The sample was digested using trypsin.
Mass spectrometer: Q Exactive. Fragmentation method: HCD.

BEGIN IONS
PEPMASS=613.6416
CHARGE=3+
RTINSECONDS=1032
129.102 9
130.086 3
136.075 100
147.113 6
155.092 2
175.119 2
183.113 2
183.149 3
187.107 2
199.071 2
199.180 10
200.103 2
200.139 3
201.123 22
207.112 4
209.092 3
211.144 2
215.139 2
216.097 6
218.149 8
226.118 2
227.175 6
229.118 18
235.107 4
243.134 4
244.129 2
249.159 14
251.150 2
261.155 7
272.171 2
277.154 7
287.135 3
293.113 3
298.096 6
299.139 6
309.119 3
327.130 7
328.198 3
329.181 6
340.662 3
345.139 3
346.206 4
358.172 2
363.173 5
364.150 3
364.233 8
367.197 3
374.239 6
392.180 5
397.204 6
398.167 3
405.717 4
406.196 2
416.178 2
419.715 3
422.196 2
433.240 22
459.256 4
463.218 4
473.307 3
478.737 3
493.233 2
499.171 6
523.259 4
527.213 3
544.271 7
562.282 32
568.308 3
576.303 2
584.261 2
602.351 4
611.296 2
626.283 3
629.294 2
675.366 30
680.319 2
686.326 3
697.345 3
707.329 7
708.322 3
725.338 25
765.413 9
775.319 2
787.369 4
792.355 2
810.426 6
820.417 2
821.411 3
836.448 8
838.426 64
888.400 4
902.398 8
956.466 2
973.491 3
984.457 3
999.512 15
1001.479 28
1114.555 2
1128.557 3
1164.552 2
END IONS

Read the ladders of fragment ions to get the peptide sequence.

In neutral form, the 3+ precursor at m/z 613.6416 has a mass of 1837.903 Da.

y series, read from the C-terminus, beginning at water plus a proton (19.018):
y1 147.113: +128.095 = K
y2 218.149: +71.036 = A
y3 346.206: +128.057 = Q
y4 433.240: +87.034 = S
y5 562.282: +129.042 = E
y6 675.366: +113.084 = L/I
Gap from the last y ion to MH+: 1163.54 = a gap (residues unknown)

We read the b series from the N-terminus, starting from a proton (1.007):
b2 227.175: +226.168 = a gap consistent with L/I + L/I
b3 364.233: +137.058 = H
b5 611.296: +247.063 = a gap that fits C(+57.02) + S (order open)
b6 725.338: +114.042 = N
b7 838.426: +113.088 = L/I
b8 1001.479: +163.053 = Y
b9 1164.552: +163.073 = Y

Partial sequence: (226.168 Da)H(247.063 Da)NLYYLESQAK. Mass does not tell L from I, so L stands for either.

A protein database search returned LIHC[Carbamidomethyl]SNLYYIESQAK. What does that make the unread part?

226.168: LI, 226.168 by calculation
247.063: C[Carbamidomethyl]S, 247.063 by calculation
Calculated mass 1837.903 Da; observed 1837.903 Da.

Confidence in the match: confident, 99%
Explained peaks: y1 147.113, y2 218.149, y3 346.206, y4 433.240, y5 562.282, y6 675.366, b2 227.175, b3 364.233, b5 611.296, b6 725.338, b6^2+ 363.173, b7 838.426, b7^2+ 419.715, b8 1001.479, b9 1164.552, y1-H2O 129.102, y1-NH3 130.086, y2-H2O 200.139, y2-NH3 201.123, y3-H2O 328.198, y3-NH3 329.181, y5-H2O 544.271, b6-H2O 707.329, b7-H2O 820.417, b8-NH3 984.457, a2 199.180, a6 697.345, a7 810.426, a8 973.491, int. QA 200.103, int. IE-CO 215.139, int. SQ 216.097, int. IE 243.134, int. LY-CO 249.159, int. IH 251.150, int. LY 277.154, int. SQA 287.135, int. HC[Carbamidomethyl] 298.096, int. ESQ-H2O 327.130, int. ESQ 345.139, int. YIE 406.196, int. ESQA 416.178, int. HC[Carbamidomethyl]SN 499.171, imm. Y 136.075